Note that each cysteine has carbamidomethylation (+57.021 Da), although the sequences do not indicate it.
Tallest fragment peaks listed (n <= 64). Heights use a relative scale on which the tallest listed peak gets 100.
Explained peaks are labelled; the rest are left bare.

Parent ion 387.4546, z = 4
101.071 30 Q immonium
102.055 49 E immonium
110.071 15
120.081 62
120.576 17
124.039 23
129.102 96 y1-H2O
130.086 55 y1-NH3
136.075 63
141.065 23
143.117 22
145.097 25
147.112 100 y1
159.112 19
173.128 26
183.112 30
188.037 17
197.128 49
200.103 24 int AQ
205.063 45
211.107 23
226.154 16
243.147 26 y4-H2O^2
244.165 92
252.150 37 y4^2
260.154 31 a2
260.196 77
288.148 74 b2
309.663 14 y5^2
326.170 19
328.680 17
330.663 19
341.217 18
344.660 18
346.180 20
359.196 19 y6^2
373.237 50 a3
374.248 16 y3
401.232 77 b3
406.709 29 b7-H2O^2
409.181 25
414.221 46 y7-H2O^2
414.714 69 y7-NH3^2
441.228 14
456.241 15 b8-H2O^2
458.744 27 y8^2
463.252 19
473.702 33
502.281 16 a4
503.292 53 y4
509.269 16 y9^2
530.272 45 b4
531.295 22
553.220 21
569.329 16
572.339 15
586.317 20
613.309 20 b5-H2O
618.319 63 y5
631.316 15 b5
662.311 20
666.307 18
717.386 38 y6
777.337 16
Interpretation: RMIETAQVDERAK - very strong
PTMs: none | Elemental formula: C63H111N21O22S | Theoretical neutral mass: 1545.7933 Da | Error: -2.6 ppm | Bonds covered: 9 of 12 | Protein match: Ras-related protein Rab-21 (RAB21, Q9UL25) | Taxon: Homo sapiens

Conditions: The sample was sourced from Homo sapiens. Conditions of this sample: material: colorectal tissue, microdissected cells (FFPE); clinical group: normal mucosa. enzyme=trypsin. How were the ions fragmented? By HCD.